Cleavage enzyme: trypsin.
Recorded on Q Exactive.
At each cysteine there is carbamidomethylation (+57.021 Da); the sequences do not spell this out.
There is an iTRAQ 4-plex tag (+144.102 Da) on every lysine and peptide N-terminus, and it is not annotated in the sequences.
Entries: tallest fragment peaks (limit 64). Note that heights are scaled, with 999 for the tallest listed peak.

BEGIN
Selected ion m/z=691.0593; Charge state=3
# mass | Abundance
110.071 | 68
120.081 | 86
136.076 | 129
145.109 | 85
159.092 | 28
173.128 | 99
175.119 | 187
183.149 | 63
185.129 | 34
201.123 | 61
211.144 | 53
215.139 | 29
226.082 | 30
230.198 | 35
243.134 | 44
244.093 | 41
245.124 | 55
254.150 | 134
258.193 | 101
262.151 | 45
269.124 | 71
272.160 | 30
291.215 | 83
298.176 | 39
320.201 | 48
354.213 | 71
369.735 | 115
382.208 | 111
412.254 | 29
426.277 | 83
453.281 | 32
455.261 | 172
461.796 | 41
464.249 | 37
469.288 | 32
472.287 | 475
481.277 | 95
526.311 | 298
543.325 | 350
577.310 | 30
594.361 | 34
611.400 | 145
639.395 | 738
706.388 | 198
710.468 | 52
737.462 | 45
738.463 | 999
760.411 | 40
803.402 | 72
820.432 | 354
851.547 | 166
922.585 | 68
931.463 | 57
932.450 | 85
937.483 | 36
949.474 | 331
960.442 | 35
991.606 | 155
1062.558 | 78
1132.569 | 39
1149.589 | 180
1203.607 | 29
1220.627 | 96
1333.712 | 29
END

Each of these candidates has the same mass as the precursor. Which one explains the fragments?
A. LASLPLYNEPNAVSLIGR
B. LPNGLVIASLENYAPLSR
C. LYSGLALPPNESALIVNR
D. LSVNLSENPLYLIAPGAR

Option B, LPNGLVIASLENYAPLSR. The matched b and y ions number 2 for A, 18 for B, 2 for C and 2 for D.

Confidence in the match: very high
Marked peaks: 136.076 = immonium Y; 145.109 = whole tag; 173.128 = SL-28 internal; 175.119 = y1; 183.149 = PL-28 internal; 185.129 = IA internal; 201.123 = SL internal; 211.144 = PL internal; 215.139 = LE-28 internal; 226.082 = EN-18 internal; 230.198 = a1; 243.134 = LE internal; 244.093 = EN internal; 245.124 = y2-17; 254.150 = IAS-18 internal; 258.193 = b1; 262.151 = y2; 269.124 = PNG internal; 272.160 = IAS internal; 298.176 = PLS internal; 382.208 = PNGL internal; 455.261 = y4-17; 469.288 = b3; 472.287 = y4; 481.277 = PNGLV internal; 526.311 = b4; 543.325 = y5; 594.361 = PNGLVI internal; 611.400 = a5; 639.395 = b5; 706.388 = y6; 710.468 = a6; 738.463 = b6; 803.402 = y7-17; 820.432 = y7; 851.547 = b7; 922.585 = b8; 931.463 = y8-18; 932.450 = y8-17; 949.474 = y8; 991.606 = b9-18; 1062.558 = y9; 1132.569 = y10-17; 1149.589 = y10; 1203.607 = y11-17; 1220.627 = y11; 1333.712 = y12